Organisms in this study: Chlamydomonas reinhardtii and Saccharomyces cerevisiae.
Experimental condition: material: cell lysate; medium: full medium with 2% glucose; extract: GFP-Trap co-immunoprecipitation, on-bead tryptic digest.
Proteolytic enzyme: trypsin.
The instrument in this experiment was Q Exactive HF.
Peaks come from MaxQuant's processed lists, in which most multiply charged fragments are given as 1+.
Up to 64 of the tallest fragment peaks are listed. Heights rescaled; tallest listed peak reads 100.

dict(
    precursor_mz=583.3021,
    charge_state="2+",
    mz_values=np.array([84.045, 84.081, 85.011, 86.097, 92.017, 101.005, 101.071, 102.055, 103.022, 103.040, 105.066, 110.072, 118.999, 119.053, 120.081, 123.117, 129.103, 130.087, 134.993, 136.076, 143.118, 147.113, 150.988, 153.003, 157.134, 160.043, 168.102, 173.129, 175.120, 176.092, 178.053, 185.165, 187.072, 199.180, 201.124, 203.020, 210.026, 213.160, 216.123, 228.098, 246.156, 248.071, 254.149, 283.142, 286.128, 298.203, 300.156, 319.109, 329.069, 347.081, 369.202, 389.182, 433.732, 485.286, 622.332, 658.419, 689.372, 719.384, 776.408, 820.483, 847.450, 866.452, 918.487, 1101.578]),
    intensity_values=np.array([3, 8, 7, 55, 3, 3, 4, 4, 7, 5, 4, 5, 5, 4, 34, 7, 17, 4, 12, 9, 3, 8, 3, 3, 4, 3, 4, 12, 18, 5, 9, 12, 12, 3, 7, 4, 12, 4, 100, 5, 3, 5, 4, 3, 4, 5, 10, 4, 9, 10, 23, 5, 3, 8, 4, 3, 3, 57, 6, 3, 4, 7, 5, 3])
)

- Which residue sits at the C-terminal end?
  R, that is, arginine.

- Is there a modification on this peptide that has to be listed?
  No, none.

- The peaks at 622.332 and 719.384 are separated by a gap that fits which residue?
  The observed gap, 97.052, agrees with the residue mass of proline (P), 97.053.

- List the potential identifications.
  {"EGIFPANYVR": "98%"}

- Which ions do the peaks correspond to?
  {"84.045": "Imm-E-18", "86.097": "Imm-L/I", "102.055": "a1", "120.081": "Imm-F", "136.076": "Imm-Y", "175.120": "y1", "187.072": "b2", "283.142": "int(PAN)", "300.156": "b3", "433.732": "y7^2+", "622.332": "y5", "719.384": "y6", "866.452": "y7"}